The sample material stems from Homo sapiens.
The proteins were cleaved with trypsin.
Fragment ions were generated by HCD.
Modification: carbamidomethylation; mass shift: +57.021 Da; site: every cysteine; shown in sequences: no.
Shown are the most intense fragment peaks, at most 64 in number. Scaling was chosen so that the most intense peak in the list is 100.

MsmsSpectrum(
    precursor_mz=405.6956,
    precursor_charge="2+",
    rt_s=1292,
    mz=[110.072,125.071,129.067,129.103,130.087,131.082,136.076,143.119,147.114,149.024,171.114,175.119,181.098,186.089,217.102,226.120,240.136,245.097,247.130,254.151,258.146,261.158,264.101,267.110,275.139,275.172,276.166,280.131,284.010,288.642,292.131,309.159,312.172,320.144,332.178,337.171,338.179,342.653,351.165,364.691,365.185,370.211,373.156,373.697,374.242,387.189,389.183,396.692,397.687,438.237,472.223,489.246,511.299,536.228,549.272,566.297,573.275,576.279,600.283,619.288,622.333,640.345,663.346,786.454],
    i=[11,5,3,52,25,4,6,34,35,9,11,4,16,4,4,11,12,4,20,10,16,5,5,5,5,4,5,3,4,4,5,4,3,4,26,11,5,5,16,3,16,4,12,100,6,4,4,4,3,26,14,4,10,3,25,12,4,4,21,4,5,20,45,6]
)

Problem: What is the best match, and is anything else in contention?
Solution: M(+15.99)PQYQK 99%

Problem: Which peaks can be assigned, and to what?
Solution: y1 +K at 147.114; y2 +Q at 275.172; y3 +Y at 438.237; y4 +Q at 566.297; y5 +P at 663.346; y5²⁺ at 332.178; b2 +M(+15.99)P at 245.097; b3 +Q at 373.156; y1-H2O at 129.103; y1-NH3 at 130.087; y2-NH3 at 258.146; y4-NH3 at 549.272; y4-NH3²⁺ at 275.139; b2-CH4SO at 181.098; b3-CH4SO at 309.159; b4-CH4SO at 472.223; b5-CH4SO at 600.283; a2 at 217.102; precursor-CH4SO²⁺ at 373.697; precursor-H2O²⁺ at 396.692; int. PQY at 389.183; imm. Y at 136.076